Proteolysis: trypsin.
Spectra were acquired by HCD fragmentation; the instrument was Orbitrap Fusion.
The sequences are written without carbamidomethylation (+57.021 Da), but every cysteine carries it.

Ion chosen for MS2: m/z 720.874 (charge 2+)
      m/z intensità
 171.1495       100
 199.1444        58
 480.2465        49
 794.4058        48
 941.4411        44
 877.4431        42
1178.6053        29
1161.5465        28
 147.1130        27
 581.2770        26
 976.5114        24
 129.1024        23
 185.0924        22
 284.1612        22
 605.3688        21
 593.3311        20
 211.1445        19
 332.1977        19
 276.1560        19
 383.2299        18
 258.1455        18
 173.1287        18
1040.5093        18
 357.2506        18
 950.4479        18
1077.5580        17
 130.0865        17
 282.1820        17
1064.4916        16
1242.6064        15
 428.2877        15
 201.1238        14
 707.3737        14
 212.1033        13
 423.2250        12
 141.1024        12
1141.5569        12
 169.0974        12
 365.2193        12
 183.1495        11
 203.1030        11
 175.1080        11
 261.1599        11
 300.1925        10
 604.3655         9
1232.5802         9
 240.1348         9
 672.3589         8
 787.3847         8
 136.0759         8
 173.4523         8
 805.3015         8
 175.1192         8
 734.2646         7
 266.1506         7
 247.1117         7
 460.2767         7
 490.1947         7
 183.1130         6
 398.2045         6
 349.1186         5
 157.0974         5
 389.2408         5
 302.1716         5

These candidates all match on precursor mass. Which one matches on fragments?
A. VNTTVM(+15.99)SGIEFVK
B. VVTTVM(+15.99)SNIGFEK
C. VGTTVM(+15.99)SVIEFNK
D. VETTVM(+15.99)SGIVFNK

Candidate B: VVTTVM(+15.99)SNIGFEK. Per candidate, the matched b and y ions number 1 for A, 13 for B, 4 for C and 2 for D.

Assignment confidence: 99%
Fragment matches: y1-H2O = 129.10; y1-NH3 = 130.09; y1 = 147.11; a2 = 171.15; internal VT-CO = 173.13; internal TT-CO = 175.11; internal VT-H2O = 183.11; internal TT-H2O = 185.09; b2 = 199.14; internal VT = 201.12; internal TT = 203.10; internal VM(+15.99) = 247.11; y2-H2O = 258.15; y2 = 276.16; b3-H2O = 282.18; internal VTT-H2O = 284.16; b3 = 300.19; internal VTT = 302.17; internal M(+15.99)SN = 349.12; b4-H2O = 383.23; y3 = 423.23; y4 = 480.25; y5 = 593.33; y6 = 707.37; y7 = 794.41; y8-CH4SO = 877.44; y8 = 941.44; y9-CH4SO = 976.51; y9 = 1040.51; y10-CH4SO = 1077.56; y10 = 1141.56; y11-CH4SO = 1178.61; y11 = 1242.61
Likely interfering peptide: IPAPNYDEDAPLK [z=2] - b2 = 211.14; y3 = 357.25; y4 = 428.29; y6 = 672.36; y7 = 787.38; y8 = 950.45; y9 = 1064.49; y10 = 1161.55; y11 = 1232.58